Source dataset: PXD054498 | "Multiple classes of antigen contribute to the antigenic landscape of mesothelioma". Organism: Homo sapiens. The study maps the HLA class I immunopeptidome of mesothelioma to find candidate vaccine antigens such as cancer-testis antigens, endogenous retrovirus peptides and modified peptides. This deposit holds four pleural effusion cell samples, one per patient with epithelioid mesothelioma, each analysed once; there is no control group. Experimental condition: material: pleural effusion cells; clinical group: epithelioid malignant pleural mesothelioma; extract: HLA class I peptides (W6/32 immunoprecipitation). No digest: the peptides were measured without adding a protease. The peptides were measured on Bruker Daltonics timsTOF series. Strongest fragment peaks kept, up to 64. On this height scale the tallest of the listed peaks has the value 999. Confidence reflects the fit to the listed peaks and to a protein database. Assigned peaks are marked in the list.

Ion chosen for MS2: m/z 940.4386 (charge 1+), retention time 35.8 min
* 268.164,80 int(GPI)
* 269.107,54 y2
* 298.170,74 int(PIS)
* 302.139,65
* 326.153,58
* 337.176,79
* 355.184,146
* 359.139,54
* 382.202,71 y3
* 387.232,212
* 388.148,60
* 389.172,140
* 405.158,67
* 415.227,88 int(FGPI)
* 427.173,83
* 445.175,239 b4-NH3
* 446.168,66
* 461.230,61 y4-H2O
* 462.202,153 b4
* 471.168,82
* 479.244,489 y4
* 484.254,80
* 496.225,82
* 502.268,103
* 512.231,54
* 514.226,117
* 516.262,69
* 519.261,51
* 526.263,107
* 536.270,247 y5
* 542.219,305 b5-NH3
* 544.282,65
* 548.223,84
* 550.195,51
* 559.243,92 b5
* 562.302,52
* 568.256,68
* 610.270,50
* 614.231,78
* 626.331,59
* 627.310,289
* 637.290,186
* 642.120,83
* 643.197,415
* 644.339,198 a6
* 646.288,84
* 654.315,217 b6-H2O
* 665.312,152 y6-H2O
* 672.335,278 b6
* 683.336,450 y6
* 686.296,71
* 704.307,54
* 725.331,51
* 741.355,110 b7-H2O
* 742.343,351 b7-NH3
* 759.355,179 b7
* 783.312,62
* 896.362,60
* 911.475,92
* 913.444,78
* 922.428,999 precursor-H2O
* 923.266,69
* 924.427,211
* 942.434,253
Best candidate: QEFGPISY (confidence 99%)
Modifications: none
Elemental formula: C44H61N9O14
Matched intensity: 53%
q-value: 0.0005
Protein match: Heterogeneous nuclear ribonucleoprotein L (HNRNPL, P14866)
Position in protein: 123-130
Organism: Homo sapiens
Neutral mass: 939.431 Da